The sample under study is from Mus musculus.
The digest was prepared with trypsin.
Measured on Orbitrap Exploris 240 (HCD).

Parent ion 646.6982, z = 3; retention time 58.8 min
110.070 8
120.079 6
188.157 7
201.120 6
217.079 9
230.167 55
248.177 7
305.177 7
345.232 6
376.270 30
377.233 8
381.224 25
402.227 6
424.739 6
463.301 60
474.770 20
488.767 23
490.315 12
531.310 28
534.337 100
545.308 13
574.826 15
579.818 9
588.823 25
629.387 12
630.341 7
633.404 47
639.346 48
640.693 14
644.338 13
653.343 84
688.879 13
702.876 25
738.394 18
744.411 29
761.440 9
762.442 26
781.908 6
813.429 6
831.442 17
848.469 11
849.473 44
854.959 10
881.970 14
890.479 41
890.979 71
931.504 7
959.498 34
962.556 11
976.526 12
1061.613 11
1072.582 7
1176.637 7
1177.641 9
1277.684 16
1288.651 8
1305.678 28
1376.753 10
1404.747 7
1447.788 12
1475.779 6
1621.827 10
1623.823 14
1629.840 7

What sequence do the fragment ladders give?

A neutral mass of 1937.073 Da follows from the precursor at m/z 646.6982 with charge 3+.

y series, reading in from the C-terminus, initial value water plus a proton (19.018):
y1 376.270: +357.252 = K(+229.16)
y2 463.301: +87.031 = S
y3 534.337: +71.036 = A
y4 633.404: +99.067 = V
y5 762.442: +129.038 = E
y6 849.473: +87.031 = S
y7 962.556: +113.083 = L/I
y9 1177.641: +215.085 = possibly N + T, or Q + S (order not shown)
Interval from the last y ion to the full peptide (MH+): 760.44 = an unassigned stretch

The b ions, taken from the N-terminus, build up from a proton (1.007):
b1 377.233: +376.226 = F with the terminal +229.16
b2 490.315: +113.082 = L/I
b4 761.440: +271.125 = possibly D + R (order not shown)
b5 848.469: +87.029 = S
b6 976.526: +128.057 = Q
b8 1176.637: +200.111 = possibly L/I + S, or T + V (order not shown)
b9 1305.678: +129.041 = E
b10 1404.747: +99.069 = V
b11 1475.779: +71.032 = A
Beyond the last b ion, up to the whole peptide (MH+, less water): 444.29 = possibly K(+229.16) + S (order not shown)

From these steps alone: [TMT6plex]-FL<gap 271.125>SQLSEVASK[TMT6plex]. L stands for leucine or isoleucine, which have the same mass.

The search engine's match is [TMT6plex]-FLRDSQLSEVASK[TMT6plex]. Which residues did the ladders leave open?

Gap 271.125 -> RD (271.128)
Its calculated mass is 1937.099 Da, and the precursor gives 1937.073.

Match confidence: 99%
Peak annotations: 120.079 -> imm F; 201.120 -> internal-LS; 217.079 -> internal-SE; 230.167 -> cleaved tag; 376.270 -> y1; 377.233 -> b1; 381.224 -> b4++; 424.739 -> b5++; 463.301 -> y2; 488.767 -> b6++; 490.315 -> b2; 534.337 -> y3; 545.308 -> b7++; 579.818 -> b8-H2O++; 588.823 -> b8++; 629.387 -> b3-NH3; 633.404 -> y4; 640.693 -> p-H2O+++; 644.338 -> b9-H2O++; 653.343 -> b9++; 702.876 -> b10++; 738.394 -> b11++; 744.411 -> b4-NH3; 761.440 -> b4; 762.442 -> y5; 781.908 -> b12++; 831.442 -> b5-NH3; 848.469 -> b5; 849.473 -> y6; 959.498 -> b6-NH3; 962.556 -> y7; 976.526 -> b6; 1072.582 -> b7-NH3; 1176.637 -> b8; 1177.641 -> y9; 1277.684 -> a9; 1288.651 -> b9-NH3; 1305.678 -> b9; 1376.753 -> a10; 1404.747 -> b10; 1447.788 -> a11; 1475.779 -> b11